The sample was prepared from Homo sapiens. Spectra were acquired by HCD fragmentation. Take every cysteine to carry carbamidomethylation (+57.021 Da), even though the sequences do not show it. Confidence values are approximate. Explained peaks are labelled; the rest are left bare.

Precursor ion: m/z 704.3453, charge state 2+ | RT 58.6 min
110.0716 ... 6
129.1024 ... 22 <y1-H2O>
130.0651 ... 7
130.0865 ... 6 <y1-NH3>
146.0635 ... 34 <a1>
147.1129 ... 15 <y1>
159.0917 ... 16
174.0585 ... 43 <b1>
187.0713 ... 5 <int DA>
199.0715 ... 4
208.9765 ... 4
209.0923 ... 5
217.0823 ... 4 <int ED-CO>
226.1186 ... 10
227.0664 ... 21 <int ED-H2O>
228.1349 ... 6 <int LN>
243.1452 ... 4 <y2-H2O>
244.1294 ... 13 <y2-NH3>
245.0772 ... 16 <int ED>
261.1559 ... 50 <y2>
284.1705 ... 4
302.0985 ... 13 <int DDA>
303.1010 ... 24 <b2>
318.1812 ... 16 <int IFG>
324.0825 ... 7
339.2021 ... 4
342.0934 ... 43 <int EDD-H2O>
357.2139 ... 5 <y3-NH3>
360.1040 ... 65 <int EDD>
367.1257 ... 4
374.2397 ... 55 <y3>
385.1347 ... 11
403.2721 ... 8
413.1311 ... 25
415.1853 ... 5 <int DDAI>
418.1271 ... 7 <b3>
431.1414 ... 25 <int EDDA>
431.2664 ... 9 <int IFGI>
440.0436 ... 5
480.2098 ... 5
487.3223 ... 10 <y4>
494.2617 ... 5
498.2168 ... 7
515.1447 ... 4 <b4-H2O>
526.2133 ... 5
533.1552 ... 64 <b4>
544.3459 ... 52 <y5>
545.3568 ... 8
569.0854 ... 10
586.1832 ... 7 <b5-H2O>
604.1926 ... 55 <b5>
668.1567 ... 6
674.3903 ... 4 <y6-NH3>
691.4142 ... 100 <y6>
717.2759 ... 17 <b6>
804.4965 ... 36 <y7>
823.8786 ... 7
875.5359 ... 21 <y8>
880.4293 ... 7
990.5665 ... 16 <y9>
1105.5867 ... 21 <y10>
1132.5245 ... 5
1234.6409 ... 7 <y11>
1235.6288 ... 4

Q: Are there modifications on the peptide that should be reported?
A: Yes, report acetylation on the N-terminus.

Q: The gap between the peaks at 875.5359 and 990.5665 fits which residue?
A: The gap equals 115.0306 and corresponds to aspartate (D), which has a residue mass of 115.0269.

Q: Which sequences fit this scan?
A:
- (ac)-MEDDAIFGILNK (99%)

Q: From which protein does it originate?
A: Protein phosphatase Slingshot homolog 1 (SSH1, Q8WYL5), residues 630 to 641.